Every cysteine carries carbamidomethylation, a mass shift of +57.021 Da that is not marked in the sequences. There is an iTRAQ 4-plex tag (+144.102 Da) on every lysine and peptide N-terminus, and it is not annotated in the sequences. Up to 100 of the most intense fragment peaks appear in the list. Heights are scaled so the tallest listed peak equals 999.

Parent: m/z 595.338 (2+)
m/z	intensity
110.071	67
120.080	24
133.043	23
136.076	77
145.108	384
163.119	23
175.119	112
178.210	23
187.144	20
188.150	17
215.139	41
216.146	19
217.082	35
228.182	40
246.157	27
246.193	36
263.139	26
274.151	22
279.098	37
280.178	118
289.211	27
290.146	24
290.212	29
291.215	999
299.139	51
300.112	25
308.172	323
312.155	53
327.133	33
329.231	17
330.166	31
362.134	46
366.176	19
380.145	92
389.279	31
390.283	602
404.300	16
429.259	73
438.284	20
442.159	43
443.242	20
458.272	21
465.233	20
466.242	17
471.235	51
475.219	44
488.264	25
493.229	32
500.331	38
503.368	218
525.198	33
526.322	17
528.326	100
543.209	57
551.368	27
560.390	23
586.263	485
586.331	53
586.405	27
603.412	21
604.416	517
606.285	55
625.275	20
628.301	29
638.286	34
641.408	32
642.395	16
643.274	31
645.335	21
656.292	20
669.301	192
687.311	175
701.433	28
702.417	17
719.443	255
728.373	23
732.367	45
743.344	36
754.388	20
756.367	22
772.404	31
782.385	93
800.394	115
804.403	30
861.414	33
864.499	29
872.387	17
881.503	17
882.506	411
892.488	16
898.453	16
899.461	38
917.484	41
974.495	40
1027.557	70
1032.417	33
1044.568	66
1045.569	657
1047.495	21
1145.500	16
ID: YYDTLVK, 0.99
Elemental formula: C51[13C]6H88N10[15N]2O15; Calculated monoisotopic mass: 1188.6634 Da; Backbone bonds with an ion: 6 of 6; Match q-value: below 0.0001; From protein: Ras GTPase-activating-like protein IQGAP2 (Iqgap2, Q3UQ44); Precursor neutral mass: 1188.661 Da; Stretches of unproven order: none
Fragment assignments:
136.076	imm(Y)
145.108	whole tag
187.144	int TL-CO
215.139	int TL
217.082	int DT
279.098	int YD
280.178	a1
291.215	y1
308.172	b1
312.155	int DTL-H2O
330.166	int DTL
362.134	int YDT-H2O
380.145	int YDT
390.283	y2
443.242	a2
471.235	b2
493.229	int YDTL
503.368	y3
586.263	b3
586.331	p-H2O^2
586.405	y4-H2O
604.416	y4
669.301	b4-H2O
687.311	b4
701.433	y5-H2O
702.417	y5-NH3
719.443	y5
772.404	a5
782.385	b5-H2O
800.394	b5
864.499	y6-H2O
882.506	y6
899.461	b6

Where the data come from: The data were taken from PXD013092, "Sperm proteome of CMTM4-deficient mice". The sample originates from Mus musculus. Experimental condition: material: sperm; itraq mix: Cmtm4 knockout and wild type. Digestion: trypsin. Spectra were acquired on Q Exactive.